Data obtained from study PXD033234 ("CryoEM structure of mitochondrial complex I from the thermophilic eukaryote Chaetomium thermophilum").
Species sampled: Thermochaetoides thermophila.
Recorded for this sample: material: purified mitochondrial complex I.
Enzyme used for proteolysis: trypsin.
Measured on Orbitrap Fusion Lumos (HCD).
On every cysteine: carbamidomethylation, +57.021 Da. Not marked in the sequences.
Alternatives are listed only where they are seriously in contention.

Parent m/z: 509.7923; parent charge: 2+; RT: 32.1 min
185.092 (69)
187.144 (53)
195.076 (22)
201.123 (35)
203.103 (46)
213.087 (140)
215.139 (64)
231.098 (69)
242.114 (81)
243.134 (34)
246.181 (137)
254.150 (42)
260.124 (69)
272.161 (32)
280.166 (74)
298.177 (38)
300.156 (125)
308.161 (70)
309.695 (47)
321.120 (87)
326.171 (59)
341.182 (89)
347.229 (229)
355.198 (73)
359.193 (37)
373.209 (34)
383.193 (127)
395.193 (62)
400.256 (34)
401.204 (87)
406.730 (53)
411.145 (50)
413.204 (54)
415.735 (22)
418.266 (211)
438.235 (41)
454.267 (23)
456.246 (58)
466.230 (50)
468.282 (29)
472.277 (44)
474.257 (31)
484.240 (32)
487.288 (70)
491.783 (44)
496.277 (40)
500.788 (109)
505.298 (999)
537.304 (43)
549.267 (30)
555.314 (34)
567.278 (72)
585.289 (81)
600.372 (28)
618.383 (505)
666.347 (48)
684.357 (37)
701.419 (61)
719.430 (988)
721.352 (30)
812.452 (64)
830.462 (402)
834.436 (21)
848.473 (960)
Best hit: GLETISATVK (99%)
Mods: none
Calculated monoisotopic mass: 1017.5706 Da
Error: -0.6 ppm
Share of listed intensity explained: 79%
Bonds covered: 7 of 9
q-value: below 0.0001
Species: Chaetomium thermophilum
Order not fixed by the main ion series: G1-L2, V9-K10
Fragment matches:
- y5, 505.298
- y7, 719.430
- y8, 848.473
- y6, 618.383
- y8-H2O, 830.462
- y3, 347.229
- y4, 418.266
- int(ET-H2O), 213.087
- y2, 246.181
- b4-H2O, 383.193
- b3, 300.156
- precursor-H2O++, 500.788
- b4, 401.204
- int(SAT-H2O), 242.114
- y5-H2O, 487.288
- int(ET), 231.098
- int(SAT), 260.124
- int(TI), 215.139
- y7-H2O, 701.419
- int(TI-CO), 187.144
- y6++, 309.695
- int(ET-CO), 203.103
- y9-H2O++, 472.277
- b5-H2O, 496.277
- int(SATV), 359.193
- int(IS), 201.123
- a4, 373.209
- int(LE), 243.134
- y4-H2O, 400.256
- a3, 272.161
- y6-H2O, 600.372
- y8-H2O++, 415.735